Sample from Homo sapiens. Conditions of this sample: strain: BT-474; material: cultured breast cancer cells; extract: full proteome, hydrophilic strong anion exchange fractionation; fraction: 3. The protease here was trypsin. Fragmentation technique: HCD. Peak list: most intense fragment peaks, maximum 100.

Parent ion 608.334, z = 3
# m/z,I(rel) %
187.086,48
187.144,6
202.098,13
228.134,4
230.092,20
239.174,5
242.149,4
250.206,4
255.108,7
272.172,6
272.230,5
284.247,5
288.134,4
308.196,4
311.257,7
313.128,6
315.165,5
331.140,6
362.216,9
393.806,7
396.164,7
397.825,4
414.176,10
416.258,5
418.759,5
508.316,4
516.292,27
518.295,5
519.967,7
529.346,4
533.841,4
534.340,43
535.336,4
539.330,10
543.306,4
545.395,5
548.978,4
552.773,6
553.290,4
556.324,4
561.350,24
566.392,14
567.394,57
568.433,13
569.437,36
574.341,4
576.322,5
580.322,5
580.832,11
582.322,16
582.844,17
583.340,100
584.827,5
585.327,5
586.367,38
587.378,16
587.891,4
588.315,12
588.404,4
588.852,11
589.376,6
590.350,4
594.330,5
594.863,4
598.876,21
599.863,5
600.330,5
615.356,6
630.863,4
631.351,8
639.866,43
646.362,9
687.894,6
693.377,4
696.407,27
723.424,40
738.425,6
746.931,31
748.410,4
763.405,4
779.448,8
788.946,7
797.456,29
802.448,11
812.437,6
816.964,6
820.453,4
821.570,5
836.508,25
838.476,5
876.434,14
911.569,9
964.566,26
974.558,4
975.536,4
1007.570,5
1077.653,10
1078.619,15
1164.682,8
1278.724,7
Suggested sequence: [Carbamyl]-WTTLNSLQLHGLQLR
P(correct): 99%
Alternative assignments: none
Calculated mass: 1821.9850 Da
Backbone bonds with an ion: 12 of 14
From protein: RNA cytosine C(5)-methyltransferase NSUN2 (NSUN2, Q08J23)
Protein positions: 287-301
Organism: Homo sapiens
Neutral mass: 1821.980 Da
Ion assignments: 416.258 y3 | 529.346 y4 | 586.367 y5 | 723.424 y6 | 362.216 y6(2+) | 836.508 y7 | 418.759 y7(2+) | 964.566 y8 | 1077.653 y9 | 539.330 y9(2+) | 1164.682 y10 | 582.844 y10(2+) | 1278.724 y11 | 639.866 y11(2+) | 696.407 y12(2+) | 746.931 y13(2+) | 797.456 y14(2+) | 230.092 b1 | 331.140 b2 | 630.863 y11-H2O(2+) | 631.351 y11-NH3(2+) | 687.894 y12-NH3(2+) | 738.425 y13-NH3(2+) | 788.946 y14-NH3(2+) | 313.128 b2-H2O | 414.176 b3-H2O | 202.098 a1 | 315.165 LNS internal